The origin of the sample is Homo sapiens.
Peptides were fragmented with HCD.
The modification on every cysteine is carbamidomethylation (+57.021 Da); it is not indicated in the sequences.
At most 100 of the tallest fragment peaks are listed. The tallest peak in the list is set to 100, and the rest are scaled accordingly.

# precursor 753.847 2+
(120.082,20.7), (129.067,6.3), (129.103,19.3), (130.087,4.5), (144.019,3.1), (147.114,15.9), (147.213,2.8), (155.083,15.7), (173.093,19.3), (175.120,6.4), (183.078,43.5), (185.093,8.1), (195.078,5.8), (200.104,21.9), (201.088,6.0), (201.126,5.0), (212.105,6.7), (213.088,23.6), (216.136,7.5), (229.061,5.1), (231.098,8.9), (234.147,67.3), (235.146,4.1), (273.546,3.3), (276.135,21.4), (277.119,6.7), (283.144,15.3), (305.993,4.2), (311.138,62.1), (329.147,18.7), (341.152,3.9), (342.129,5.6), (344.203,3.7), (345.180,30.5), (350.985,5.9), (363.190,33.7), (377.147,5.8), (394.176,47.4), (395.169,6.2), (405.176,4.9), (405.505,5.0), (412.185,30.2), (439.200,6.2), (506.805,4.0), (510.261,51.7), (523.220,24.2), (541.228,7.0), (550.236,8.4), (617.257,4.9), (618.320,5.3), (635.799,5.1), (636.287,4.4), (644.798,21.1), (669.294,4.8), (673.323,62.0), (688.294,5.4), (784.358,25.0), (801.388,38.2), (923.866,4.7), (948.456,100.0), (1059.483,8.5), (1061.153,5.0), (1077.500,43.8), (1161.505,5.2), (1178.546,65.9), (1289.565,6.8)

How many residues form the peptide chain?
The peptide has 12 residues.

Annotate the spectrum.
y1 +K (147.114); y2 +S (234.147); y3 +E (363.190); y4 +F (510.261); y5 +Y (673.323); y6 +Q (801.388); y7 +F (948.456); y8 +E (1077.500); y9 +T (1178.546); b2 +EA (201.088); b3 +Q (329.147); y1-H2O (129.103); y1-NH3 (130.087); y2-H2O (216.136); y3-H2O (345.180); y6-NH3 (784.358); y8-H2O (1059.483); y9-NH3 (1161.505); y10-NH3 (1289.565); y10-H2O²⁺ (644.798); b2-H2O (183.078); b3-H2O (311.138); b4-H2O (412.185); b5-H2O (541.228); b6-H2O (688.294); a2 (173.093); AQ internal (200.104); TE-H2O internal (213.088); TE internal (231.098); FQ internal (276.135); EF internal (277.119); FQY internal (439.200); imm. F (120.082)

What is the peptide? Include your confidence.
* EAQTEFQYFESK (0.99)

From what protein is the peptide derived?
Mitochondrial adenyl nucleotide antiporter SLC25A25 (SLC25A25, Q6KCM7), residues 13 to 24.